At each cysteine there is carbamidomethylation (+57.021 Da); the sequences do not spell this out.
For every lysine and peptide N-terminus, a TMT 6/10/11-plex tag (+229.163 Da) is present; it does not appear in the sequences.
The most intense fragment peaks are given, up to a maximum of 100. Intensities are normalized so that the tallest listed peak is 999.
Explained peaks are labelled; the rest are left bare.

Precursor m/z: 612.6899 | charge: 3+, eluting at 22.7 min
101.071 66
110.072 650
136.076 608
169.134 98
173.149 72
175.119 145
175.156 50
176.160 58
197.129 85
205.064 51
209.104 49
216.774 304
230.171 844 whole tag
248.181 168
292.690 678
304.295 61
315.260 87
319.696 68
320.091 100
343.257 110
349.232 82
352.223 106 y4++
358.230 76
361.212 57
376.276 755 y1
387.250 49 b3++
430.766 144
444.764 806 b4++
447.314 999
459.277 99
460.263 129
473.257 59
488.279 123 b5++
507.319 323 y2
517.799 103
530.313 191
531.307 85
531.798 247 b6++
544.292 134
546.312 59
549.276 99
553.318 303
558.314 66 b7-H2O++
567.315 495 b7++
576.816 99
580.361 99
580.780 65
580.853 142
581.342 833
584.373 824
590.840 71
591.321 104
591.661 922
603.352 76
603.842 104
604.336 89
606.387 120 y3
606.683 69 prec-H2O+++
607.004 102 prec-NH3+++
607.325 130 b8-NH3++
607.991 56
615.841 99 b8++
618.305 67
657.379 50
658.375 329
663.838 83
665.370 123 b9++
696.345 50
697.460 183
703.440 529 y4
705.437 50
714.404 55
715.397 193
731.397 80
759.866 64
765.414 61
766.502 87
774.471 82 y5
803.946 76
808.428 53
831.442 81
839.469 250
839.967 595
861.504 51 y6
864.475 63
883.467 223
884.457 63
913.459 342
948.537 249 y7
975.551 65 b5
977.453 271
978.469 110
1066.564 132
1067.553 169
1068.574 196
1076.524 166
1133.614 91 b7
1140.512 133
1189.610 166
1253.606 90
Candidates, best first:
* GKEDSSAPVMK [confident]
PTMs: only the fixed ones; Monoisotopic mass: 1835.0431 Da; Precursor error: +2.6 ppm; Bonds covered: 8 of 10; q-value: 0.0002; Residues whose order the peaks leave open: G1-E3

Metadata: The sample was sourced from Rattus norvegicus. enzyme=trypsin. Instrument used: Q Exactive HF. Fragmentation used: HCD.